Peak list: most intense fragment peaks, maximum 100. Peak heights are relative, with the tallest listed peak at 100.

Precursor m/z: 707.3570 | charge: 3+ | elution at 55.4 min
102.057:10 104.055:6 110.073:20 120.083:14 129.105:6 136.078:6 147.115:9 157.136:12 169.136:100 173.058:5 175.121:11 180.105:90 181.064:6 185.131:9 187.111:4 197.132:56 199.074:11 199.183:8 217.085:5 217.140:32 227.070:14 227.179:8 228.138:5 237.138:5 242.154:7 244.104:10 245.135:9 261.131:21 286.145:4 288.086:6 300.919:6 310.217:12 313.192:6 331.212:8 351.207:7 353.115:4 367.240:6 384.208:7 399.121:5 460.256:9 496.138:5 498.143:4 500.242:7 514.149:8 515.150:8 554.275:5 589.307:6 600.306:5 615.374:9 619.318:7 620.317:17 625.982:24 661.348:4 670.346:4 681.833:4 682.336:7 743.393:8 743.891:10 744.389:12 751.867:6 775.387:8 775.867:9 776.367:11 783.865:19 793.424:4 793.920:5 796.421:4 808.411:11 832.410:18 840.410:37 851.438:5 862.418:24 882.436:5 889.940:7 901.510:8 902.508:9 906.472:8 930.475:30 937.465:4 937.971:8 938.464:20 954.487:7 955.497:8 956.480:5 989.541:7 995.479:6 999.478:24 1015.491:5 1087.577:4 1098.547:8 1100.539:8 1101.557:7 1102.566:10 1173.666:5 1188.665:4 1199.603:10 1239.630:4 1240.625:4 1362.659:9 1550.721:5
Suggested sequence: LM[Oxidation]PVLGMYTVHSWEEGVR (more likely than not); or LMPVLGM[Oxidation]YTVHSWEEGVR (less likely)
Source protein: Acetaldehyde dehydrogenase (BTBSAS_20015, A0A1D2LUF8)
Organism: Brochothrix thermosphacta
Neutral mass: 2119.049 Da
Explained peaks for the leading candidate: 102.057 (Imm-E), 104.055 (Imm-M), 110.073 (Imm-H), 136.078 (Imm-Y), 175.121 (y1+), 197.132 (b2-CH4SO+), 261.131 (b2+), 286.145 (internal EGV), 310.217 (internal PVL), 331.212 (y3+), 367.240 (internal PVLG), 460.256 (y4+), 500.242 (y8++), 589.307 (y5+), 600.306 (y10++), 661.348 (internal PVLGMY), 681.833 (y11++), 775.387 (y6+), 775.867 (y13++), 776.367 (y13++ iso1), 832.410 (y14++), 862.418 (y7+), 930.475 (y16++), 995.479 (y17-NH3++), 999.478 (y8+), 1098.547 (y9+), 1199.603 (y10+), 1240.625 (b11-H2O+), 1362.659 (y11+), 1550.721 (y13+)

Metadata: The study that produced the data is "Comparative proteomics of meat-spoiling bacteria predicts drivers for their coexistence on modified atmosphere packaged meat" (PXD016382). The sample: material: bacterial cells; medium: meat simulation medium; time: exponential growth phase. The digestion used trypsin. How were the spectra acquired? On Q Exactive HF-X, using HCD.